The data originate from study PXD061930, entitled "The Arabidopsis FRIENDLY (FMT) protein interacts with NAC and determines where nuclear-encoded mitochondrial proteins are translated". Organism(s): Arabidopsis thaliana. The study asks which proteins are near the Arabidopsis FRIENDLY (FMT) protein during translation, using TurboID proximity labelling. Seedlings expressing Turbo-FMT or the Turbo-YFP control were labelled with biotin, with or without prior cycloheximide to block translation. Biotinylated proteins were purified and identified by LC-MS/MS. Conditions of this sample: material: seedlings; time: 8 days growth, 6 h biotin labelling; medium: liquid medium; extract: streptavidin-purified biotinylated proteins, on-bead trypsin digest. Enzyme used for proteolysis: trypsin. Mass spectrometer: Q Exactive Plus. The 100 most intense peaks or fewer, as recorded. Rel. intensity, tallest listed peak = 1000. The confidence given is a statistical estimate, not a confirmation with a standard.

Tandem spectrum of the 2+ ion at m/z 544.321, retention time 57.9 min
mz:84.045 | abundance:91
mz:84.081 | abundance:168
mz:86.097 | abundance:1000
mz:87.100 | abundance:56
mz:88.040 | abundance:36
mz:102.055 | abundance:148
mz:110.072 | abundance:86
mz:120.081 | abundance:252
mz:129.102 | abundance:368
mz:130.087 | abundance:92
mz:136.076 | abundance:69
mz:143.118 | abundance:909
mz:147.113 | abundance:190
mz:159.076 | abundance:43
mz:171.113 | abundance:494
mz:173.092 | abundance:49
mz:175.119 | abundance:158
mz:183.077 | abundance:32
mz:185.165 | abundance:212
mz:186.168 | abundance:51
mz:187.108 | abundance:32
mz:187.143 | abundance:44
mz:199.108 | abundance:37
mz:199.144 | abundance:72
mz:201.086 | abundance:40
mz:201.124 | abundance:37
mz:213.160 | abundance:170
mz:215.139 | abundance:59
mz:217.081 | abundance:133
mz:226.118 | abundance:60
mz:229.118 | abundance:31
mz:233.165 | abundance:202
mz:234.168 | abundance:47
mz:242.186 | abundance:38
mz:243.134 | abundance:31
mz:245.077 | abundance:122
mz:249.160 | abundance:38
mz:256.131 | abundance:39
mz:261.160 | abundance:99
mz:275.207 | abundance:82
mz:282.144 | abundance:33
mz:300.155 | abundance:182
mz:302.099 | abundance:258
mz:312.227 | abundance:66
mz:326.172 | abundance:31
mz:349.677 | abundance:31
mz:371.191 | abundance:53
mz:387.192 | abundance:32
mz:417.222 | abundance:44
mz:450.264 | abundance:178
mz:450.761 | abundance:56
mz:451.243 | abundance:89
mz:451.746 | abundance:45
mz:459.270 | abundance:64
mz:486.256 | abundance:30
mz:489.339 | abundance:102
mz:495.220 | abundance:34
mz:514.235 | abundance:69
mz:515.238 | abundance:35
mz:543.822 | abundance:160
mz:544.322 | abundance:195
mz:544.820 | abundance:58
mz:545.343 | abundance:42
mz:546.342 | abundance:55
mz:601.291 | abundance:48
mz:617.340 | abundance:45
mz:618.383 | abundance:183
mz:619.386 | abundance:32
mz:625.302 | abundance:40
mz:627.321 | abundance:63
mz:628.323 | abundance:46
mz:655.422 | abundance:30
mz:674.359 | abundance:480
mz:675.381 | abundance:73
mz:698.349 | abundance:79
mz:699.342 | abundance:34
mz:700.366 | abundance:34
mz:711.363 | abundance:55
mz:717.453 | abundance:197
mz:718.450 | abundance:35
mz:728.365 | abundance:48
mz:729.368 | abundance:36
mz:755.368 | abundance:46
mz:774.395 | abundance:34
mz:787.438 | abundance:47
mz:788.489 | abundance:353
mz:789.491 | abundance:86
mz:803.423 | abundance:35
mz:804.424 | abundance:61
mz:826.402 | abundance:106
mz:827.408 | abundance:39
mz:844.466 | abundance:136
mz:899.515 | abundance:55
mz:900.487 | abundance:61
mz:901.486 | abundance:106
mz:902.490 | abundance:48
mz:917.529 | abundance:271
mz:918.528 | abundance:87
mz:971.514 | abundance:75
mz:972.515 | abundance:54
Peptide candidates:
* GLEAVETLKK: firm
PTMs: none
Calculated mass: 1086.6285 Da
Matched intensity: 55%
Cleavages seen: 7 of 9
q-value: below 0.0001
Annotation:
- immonium E-H2O, 84.045
- immonium K-NH3, 84.081
- immonium L/I, 86.097
- immonium L/I M+1, 87.100
- immonium E, 102.055
- y1-H2O, 129.102
- y1-NH3, 130.087
- a2, 143.118
- y1, 147.113
- b2, 171.113
- internal EA-CO, 173.092
- internal EA-H2O, 183.077
- internal TL-CO, 187.143
- internal EA, 201.086
- internal VE-CO, 201.124
- internal TL, 215.139
- internal VE, 229.118
- internal LK, 242.186
- internal LE, 243.134
- y2, 275.207
- b3-H2O, 282.144
- b3, 300.155
- b4, 371.191
- y8-H2O 2+, 450.264
- y8-H2O 2+ M+1, 450.761
- y8 2+, 459.270
- y4, 489.339
- p 2+, 544.322
- p 2+ M+1, 544.820
- y5, 618.383
- y5 M+1, 619.386
- y6, 717.453
- y7, 788.489
- y7 M+1, 789.491
- y8-H2O, 899.515
- y8, 917.529
- y8 M+1, 918.528
Likely interfering peptide: ANRGDLTPEELKER, charge 3, m/z 543.28; its peaks: y1 175.119, b5 514.235, y4 545.343, b6 627.321, b7 728.365, y6 803.423